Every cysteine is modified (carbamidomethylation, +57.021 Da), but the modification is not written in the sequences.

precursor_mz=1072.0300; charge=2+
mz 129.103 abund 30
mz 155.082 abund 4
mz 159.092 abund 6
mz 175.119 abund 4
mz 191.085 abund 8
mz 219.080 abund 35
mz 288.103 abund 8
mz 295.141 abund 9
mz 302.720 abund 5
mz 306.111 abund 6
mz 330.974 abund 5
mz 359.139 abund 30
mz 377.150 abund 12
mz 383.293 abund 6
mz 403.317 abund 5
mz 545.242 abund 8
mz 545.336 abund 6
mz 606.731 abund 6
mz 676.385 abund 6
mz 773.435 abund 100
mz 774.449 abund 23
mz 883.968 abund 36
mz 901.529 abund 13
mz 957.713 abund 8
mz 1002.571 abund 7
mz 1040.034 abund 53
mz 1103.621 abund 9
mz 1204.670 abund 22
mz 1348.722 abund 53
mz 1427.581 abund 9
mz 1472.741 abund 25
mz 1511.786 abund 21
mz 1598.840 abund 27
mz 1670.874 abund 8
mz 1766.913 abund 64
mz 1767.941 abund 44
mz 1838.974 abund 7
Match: M[+15.9949]ASAPASYGSTTTKPMGLLSR 0.99
Modifications: oxidation on M1 | Precursor mass error: +0.2 ppm | Protein: Sec1 family domain-containing protein 1 (SCFD1, Q8WVM8) | Species: Homo sapiens | Measured neutral mass: 2142.045 Da
Peak identities: 773.435 is y_7; 1766.913 is y_17; 1348.722 is y_13; 1040.034 is parent-CH4SO 2+; 883.968 is y_17 2+; 219.080 is b_2; 359.139 is b_4-H2O; 1598.840 is y_15; 1204.670 is y_11; 1511.786 is y_14; 901.529 is y_8; 377.150 is b_4; 1103.621 is y_10; 288.103 is b_3-H2O; 545.242 is b_6; 191.085 is a_2; 1002.571 is y_9; 676.385 is y_6; 545.336 is y_5; 306.111 is b_3; 155.082 is b_2-CH4SO; 175.119 is y_1

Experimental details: Sample: Homo sapiens. Experimental condition: strain: HEK293T; material: cells; method: Q Exactive, data-dependent MS/MS. enzyme=trypsin. The spectra were recorded with HCD fragmentation.